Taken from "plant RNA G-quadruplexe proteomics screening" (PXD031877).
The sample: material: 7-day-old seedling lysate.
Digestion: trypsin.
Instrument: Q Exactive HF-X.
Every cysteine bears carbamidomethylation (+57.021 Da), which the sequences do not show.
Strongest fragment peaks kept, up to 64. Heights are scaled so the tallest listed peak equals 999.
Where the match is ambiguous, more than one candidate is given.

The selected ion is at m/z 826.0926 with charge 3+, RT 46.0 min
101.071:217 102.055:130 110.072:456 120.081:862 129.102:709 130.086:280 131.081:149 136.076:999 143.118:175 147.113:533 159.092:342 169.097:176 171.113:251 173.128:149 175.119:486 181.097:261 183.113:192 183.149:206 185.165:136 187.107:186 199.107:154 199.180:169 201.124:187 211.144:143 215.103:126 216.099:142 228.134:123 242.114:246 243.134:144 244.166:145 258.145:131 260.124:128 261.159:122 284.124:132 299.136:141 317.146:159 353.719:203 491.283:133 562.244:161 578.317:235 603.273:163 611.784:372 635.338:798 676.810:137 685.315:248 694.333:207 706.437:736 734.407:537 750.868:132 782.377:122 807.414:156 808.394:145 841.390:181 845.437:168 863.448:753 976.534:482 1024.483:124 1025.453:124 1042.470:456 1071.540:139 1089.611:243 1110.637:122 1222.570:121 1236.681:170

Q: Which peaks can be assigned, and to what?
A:
m/z 101.07: immonium Q
m/z 102.06: immonium E
m/z 110.07: immonium H
m/z 120.08: immonium F
m/z 129.10: y1-H2O
m/z 130.09: y1-NH3
m/z 147.11: y1
m/z 169.10: b2-H2O
m/z 171.11: int PT-CO
m/z 173.13: int SL-CO
m/z 181.10: int PT-H2O
m/z 183.11: int SL-H2O
m/z 187.11: b2
m/z 199.11: int PT
m/z 201.12: int SL
m/z 216.10: int SQ
m/z 243.13: int IE
m/z 261.16: int FL
m/z 299.14: int SNP
m/z 491.28: y5
m/z 578.32: y6
m/z 611.78: b12-H2O²⁺
m/z 635.34: y7
m/z 685.32: b13-H2O²⁺
m/z 694.33: b13²⁺
m/z 734.41: y8
m/z 750.87: b14²⁺
m/z 807.41: b15²⁺
m/z 841.39: b8
m/z 845.44: y9-H2O
m/z 863.45: y9
m/z 976.53: y10
m/z 1025.45: b10-NH3
m/z 1042.47: b10
m/z 1089.61: y11
m/z 1222.57: b12-H2O
m/z 1236.68: y12

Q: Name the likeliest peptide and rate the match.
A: VSQFGHGQSNPTFLIEVGSGSSLK, 0.90

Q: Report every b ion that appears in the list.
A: b2, b8, b10, b13, b14 and b15.